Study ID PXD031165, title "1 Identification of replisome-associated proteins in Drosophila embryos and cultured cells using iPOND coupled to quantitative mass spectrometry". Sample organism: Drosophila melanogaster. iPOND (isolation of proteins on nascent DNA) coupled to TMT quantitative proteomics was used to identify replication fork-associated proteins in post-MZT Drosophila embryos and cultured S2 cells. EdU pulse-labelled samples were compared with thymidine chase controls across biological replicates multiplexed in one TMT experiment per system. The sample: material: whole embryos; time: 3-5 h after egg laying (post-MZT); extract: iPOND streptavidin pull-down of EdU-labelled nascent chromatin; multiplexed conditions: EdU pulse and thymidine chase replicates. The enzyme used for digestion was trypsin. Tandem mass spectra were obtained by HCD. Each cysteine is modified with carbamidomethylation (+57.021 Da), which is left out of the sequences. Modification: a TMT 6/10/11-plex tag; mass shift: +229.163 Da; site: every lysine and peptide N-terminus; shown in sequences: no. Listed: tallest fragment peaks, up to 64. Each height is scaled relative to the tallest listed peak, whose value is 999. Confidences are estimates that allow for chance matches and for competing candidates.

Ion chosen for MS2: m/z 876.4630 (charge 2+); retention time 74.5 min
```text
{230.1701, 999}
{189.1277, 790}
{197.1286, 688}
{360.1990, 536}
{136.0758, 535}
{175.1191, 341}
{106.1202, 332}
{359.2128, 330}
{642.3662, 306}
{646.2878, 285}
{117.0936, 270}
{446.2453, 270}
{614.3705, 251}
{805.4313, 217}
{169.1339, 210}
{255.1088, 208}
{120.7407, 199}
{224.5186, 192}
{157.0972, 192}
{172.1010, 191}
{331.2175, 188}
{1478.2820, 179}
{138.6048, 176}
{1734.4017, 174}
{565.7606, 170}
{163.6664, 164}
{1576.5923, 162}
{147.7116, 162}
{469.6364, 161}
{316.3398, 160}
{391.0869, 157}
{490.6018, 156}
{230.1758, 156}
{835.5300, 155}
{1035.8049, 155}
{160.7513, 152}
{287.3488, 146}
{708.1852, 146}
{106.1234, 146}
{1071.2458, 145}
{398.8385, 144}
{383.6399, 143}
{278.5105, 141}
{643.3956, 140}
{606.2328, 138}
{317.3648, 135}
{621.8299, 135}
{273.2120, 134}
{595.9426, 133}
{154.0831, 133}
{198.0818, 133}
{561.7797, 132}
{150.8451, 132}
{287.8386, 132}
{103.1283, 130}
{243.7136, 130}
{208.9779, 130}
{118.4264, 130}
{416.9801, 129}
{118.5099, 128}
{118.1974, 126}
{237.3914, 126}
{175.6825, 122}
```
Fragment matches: 175.1191 -> y(1); 360.1990 -> y(3); 359.2128 -> b(1); 446.2453 -> b(2); 642.3662 -> b(4); 805.4313 -> b(5); 331.2175 -> a(1); 614.3705 -> a(4); 136.0758 -> imm Y; 230.1701 -> tag ion
Sequence: ESPVYPVIYDANR - confident
Elemental formula: C77[13C]4H123N18[15N]O24; Theoretical neutral mass: 1750.9093 Da; Precursor mass error: +1.2 ppm; Explained intensity: 29%; Cleavages seen: 6 of 12; Protein match: Phenylalanine--tRNA ligase beta subunit (beta-PheRS, Q9VCA5); Location: 216-228; Measured neutral mass: 1750.911 Da